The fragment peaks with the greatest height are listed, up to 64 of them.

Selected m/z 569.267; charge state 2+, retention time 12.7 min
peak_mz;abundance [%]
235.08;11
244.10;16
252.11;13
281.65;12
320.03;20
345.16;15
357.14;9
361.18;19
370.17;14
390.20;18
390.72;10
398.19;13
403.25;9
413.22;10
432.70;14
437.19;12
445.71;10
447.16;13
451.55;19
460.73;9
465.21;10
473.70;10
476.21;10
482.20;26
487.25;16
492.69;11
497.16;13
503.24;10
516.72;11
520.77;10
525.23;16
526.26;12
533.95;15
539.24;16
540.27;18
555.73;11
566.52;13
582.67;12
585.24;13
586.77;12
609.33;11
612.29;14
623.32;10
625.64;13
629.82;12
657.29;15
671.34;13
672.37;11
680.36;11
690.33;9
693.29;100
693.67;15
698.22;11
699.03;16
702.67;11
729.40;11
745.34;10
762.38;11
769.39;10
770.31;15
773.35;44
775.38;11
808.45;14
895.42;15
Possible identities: unknown
Observed mass: 1136.519 Da

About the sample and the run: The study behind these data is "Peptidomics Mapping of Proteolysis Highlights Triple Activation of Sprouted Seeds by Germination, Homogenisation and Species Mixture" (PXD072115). Spectrometer: timsTOF Pro.